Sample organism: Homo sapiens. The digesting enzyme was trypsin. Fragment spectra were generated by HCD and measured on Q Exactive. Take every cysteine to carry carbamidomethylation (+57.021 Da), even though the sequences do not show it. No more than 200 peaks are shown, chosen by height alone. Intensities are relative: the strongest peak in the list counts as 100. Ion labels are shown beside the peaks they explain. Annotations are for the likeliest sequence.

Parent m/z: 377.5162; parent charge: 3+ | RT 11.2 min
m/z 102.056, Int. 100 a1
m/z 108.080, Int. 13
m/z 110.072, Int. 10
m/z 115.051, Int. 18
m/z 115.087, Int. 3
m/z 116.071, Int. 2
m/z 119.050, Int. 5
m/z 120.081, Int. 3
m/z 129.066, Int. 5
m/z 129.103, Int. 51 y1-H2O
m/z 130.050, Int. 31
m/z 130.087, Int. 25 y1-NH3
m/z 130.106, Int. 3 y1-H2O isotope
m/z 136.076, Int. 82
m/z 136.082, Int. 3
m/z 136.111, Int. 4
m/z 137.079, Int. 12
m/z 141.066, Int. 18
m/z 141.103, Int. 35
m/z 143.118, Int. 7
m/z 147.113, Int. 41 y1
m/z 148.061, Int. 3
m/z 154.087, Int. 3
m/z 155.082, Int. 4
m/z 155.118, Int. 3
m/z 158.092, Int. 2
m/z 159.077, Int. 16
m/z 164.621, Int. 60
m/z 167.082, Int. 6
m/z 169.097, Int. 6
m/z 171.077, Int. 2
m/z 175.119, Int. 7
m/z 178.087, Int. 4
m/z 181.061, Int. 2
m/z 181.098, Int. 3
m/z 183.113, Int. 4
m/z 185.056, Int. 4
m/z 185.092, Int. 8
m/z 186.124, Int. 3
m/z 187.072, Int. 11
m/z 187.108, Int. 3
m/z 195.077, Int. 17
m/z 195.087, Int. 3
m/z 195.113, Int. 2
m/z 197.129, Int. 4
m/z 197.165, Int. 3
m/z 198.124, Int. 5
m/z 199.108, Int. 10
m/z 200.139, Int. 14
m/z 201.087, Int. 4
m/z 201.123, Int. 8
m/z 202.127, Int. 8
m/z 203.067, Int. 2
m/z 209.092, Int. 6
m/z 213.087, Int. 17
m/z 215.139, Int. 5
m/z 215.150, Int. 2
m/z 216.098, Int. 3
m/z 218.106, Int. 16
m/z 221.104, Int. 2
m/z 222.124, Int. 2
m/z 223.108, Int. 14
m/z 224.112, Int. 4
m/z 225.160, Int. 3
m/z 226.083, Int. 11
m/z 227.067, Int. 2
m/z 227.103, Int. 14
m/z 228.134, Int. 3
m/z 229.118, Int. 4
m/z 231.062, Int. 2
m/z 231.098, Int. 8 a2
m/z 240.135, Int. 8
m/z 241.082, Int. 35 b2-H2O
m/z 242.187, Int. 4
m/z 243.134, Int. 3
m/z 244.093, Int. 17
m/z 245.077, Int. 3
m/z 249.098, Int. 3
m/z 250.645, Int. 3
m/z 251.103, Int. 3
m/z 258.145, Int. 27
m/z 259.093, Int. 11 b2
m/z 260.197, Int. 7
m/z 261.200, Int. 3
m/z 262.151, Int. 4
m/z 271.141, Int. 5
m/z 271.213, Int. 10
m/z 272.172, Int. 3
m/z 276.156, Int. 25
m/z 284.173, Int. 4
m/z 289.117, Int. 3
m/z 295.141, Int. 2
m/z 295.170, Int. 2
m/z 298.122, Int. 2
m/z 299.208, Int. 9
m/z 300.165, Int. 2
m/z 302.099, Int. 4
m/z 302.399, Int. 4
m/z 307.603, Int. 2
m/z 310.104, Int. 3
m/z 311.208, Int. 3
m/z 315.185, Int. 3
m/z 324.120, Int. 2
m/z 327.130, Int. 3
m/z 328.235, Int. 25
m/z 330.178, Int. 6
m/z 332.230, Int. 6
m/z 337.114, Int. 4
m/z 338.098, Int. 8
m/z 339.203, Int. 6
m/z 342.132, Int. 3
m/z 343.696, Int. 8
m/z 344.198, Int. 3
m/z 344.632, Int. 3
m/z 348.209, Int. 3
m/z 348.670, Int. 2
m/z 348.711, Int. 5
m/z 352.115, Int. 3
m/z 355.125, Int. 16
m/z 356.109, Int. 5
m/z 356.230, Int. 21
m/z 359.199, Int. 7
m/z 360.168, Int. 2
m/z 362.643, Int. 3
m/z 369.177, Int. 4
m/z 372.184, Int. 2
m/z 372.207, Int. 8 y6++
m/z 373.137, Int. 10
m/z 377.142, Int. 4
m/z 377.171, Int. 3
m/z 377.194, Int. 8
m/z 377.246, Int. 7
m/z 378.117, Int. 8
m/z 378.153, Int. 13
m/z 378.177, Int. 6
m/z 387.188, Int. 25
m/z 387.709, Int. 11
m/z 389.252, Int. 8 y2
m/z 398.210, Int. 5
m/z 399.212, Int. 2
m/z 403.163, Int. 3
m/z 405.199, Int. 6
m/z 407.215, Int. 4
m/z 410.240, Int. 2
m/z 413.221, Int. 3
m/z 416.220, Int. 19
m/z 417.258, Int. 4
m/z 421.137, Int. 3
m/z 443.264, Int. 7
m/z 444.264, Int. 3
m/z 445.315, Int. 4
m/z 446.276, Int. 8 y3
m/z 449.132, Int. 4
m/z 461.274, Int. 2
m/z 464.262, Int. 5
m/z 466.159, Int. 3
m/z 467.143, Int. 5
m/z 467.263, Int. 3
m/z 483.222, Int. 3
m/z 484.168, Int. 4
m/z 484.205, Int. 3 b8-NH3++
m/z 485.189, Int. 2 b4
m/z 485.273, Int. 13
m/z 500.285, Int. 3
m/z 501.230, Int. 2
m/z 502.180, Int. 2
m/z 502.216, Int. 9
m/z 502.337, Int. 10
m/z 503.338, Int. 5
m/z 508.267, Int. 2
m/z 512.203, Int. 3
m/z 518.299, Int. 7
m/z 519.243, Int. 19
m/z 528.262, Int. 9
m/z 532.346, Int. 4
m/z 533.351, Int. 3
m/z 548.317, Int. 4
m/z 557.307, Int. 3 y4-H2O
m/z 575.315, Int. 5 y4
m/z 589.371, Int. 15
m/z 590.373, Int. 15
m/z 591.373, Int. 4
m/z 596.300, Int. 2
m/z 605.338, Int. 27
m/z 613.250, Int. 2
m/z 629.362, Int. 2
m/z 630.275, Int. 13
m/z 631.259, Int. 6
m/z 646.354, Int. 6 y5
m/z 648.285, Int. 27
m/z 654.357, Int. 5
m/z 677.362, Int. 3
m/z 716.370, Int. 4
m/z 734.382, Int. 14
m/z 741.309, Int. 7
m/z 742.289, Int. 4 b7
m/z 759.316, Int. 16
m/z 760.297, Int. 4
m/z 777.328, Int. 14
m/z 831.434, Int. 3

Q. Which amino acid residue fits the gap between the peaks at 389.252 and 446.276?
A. The two peaks differ by 57.024; this matches glycine (G), residue mass 57.021.

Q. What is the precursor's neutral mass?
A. The m/z less the proton mass (1.00728), all multiplied by 3, is 1129.527 Da.

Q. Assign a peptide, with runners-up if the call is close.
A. EEEPAEGK[GG]K
Probability: 99%

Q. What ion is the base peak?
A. Ion a1 is the peak at m/z 102.056: the first residue (E), charge 1+, minus CO.

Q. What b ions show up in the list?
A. b2, b4 and b7.

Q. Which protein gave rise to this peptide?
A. Ubiquitin-conjugating enzyme E2 Q1 (UBE2Q1, Q7Z7E8), residues 208 to 216.

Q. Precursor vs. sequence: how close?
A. The calculated m/z is 377.5157, so the error is +1.4 ppm.